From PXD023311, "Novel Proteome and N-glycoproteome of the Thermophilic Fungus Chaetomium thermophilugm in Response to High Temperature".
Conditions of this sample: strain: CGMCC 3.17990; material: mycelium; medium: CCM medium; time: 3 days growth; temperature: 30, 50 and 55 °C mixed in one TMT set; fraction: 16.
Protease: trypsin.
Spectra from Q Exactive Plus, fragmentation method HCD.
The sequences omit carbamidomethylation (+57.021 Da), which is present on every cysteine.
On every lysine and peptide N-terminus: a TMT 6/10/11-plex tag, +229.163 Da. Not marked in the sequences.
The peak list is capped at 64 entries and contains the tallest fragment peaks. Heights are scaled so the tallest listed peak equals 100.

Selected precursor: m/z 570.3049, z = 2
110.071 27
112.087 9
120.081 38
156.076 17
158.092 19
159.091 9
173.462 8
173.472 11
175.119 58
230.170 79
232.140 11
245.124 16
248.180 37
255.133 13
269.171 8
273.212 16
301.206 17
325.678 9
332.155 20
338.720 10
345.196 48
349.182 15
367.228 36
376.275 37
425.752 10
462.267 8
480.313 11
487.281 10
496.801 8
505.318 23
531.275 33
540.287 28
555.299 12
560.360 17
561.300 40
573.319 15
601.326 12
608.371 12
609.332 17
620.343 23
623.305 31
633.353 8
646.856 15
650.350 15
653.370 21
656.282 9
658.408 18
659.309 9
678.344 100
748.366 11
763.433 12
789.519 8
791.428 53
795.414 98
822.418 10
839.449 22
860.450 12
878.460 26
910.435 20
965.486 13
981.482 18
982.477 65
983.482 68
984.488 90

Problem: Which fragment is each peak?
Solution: immonium R-NH3 112.087; immonium F 120.081; y1-NH3 158.092; immonium W 159.091; y1 175.119; whole tag 230.170; y2-NH3 245.124; y3-NH3 332.155; b1 345.196; y3 349.182; y4 462.267; b2 531.275; precursor-H2O²⁺ 561.300; y5 609.332; a3 650.350; b3 678.344; a4 763.433; b4 791.428; y6 795.414; b5-H2O 860.450; b5 878.460; b6 965.486

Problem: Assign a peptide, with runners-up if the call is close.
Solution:
#1 DWFISSR (confident, 99%)

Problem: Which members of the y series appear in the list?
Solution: y1, y3, y4, y5 and y6.

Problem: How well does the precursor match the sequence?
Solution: The theoretical m/z is 570.3060, which gives an error of -1.9 ppm.

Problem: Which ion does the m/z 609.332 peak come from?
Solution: That's y5 at m/z 609.332, in other words the last 5 residues (FISSR), charge 1+.